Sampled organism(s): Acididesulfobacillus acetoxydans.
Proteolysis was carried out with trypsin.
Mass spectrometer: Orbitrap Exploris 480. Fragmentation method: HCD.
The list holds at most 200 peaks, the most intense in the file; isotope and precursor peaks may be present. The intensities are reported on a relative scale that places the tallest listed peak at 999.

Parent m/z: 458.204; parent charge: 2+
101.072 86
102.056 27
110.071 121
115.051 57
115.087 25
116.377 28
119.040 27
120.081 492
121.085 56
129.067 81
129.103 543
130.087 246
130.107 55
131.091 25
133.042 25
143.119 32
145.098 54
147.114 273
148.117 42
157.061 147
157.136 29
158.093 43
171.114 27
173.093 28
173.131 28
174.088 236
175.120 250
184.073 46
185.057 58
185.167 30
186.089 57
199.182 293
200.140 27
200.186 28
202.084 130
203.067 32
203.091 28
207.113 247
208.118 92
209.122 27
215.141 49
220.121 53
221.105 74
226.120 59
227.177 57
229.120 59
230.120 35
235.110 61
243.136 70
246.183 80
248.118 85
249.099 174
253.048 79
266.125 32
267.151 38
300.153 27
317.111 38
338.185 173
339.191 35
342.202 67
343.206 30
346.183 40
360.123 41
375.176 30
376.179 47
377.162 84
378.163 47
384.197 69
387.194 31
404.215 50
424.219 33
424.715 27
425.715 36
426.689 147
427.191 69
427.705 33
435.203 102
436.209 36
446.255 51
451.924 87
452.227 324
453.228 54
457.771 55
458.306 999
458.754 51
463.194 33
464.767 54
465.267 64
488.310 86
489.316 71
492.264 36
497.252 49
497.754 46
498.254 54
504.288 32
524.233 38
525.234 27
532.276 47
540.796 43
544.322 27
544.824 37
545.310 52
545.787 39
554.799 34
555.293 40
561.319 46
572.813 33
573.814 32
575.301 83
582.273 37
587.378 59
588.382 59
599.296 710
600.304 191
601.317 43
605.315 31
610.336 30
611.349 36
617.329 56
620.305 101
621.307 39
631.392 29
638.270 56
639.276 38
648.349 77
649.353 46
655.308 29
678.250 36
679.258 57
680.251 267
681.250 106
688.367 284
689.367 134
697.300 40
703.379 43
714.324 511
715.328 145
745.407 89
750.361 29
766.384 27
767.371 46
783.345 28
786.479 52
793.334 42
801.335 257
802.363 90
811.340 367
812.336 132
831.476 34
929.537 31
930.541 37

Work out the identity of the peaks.
- y1 +R, 175.120
- y2 +Y, 338.185
- y3 +N, 452.227
- y4 +F, 599.296
- y4++, 300.153
- y5 +D, 714.324
- b2 +NS, 202.084
- b3 +D, 317.111
- y1-NH3, 158.093
- y3-NH3, 435.203
- y4-NH3, 582.273
- y5-NH3, 697.300
- y6-H2O, 783.345
- b2-H2O, 184.073
- b2-NH3, 185.057
- a2, 174.088
- immonium F, 120.081
- immonium F isotope, 121.085
- y2 isotope, 339.191
- y3-NH3 isotope, 436.209
- y3 isotope, 453.228
- y4 isotope, 600.304
- y5 isotope, 715.328

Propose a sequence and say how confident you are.
NSDFNYR - 0.99

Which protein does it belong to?
AP endonuclease 2 (DEACI_1748, A0A8S0XZU9), residues 274 to 280.